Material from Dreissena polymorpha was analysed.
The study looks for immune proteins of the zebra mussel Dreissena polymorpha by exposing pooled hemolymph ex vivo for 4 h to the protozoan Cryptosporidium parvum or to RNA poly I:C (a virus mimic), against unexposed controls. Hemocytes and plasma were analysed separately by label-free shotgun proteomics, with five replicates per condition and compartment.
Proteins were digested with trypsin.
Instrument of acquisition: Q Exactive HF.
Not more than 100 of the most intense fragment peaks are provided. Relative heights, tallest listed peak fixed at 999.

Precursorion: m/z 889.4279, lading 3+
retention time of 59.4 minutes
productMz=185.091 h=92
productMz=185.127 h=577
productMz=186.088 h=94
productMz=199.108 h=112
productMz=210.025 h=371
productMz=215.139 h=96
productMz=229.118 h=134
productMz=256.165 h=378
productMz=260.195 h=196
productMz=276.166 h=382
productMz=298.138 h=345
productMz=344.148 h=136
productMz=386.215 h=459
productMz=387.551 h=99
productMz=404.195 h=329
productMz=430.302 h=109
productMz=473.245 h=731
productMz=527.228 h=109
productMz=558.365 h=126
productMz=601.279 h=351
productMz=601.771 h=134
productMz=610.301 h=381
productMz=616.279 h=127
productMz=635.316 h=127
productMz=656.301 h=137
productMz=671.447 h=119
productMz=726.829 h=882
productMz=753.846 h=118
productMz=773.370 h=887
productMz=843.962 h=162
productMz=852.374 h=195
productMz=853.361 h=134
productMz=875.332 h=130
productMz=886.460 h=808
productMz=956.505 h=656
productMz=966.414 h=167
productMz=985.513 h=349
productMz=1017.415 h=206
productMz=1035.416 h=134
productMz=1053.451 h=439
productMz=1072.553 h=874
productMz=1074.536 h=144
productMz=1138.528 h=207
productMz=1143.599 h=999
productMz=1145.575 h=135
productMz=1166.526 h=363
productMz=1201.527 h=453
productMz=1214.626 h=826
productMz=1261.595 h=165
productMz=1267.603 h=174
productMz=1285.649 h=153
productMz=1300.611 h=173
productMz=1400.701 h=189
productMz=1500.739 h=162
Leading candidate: RQSM[Oxidation]EGFGGSLTNAAASVIYHSPNR (99%)
PTMs: oxidation on M4
Molecular formula: C112H176N36O38S
Share of listed intensity explained: 59%
Bonds covered: 15 of 24
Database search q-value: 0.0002
Fragment ions: 386.215 -> y3 | 473.245 -> y4 | 610.301 -> y5 | 773.370 -> y6 | 886.460 -> y7 | 985.513 -> y8 | 1072.553 -> y9 | 1143.599 -> y10 | 1214.626 -> y11 | 1285.649 -> y12 | 1500.739 -> y14 | 1074.536 -> y21(2+) | 852.374 -> b7 | 966.414 -> b9 | 1053.451 -> b10 | 527.228 -> b10(2+) | 1166.526 -> b11 | 726.829 -> b14(2+) | 344.148 -> b6-18(2+) | 1035.416 -> b10-18 | 753.846 -> b15-17(2+) | 1138.528 -> a11 | 185.091 -> SP internal | 186.088 -> NA internal | 215.139 -> LT internal